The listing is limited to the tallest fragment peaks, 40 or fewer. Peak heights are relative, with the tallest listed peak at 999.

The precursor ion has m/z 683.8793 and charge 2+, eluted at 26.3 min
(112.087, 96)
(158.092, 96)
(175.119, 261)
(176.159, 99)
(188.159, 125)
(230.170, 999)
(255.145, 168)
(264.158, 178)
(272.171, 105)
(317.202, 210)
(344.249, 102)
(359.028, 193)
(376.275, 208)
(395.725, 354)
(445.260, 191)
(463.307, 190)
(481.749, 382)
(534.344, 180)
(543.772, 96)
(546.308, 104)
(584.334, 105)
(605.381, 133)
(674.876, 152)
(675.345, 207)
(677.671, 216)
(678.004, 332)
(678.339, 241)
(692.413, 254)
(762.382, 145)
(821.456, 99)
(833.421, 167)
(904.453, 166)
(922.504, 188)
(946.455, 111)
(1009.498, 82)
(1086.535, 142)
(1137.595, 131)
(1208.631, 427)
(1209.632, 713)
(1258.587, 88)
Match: [TMT6plex]-SQTESAASK[TMT6plex]
Certainty: 0.99
Modifications: a TMT 6/10/11-plex tag on the N-terminus and a TMT 6/10/11-plex tag on K9
Elemental formula: C51[13C]8H101N13[15N]2O21
Precursor error: -4.8 ppm
Backbone bonds with an ion: 8 of 8
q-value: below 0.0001
Protein: Fetuin B (FETUB, F6RRV1)
Residues: 221-229
Organism: Equus caballus
Explained peaks:
ion	m/z
intact tag	230.170
b1	317.202
y1	376.275
b2	445.260
y2	463.307
y3	534.344
b3	546.308
y4	605.381
p-H2O^2	674.876
b4	675.345
y5	692.413
b5	762.382
y6	821.456
b6	833.421
b7	904.453
y7	922.504

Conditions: Species: Equus caballus. Recorded for this sample: strain: Warmblood; material: gluteus medius muscle; mixed groups: myofibrillar myopathy and control horses in one TMT10 set; extract: RIPA buffer protein extract, tryptic peptides. Proteins were cut into peptides with trypsin. Mass spectrometer used: Q Exactive HF.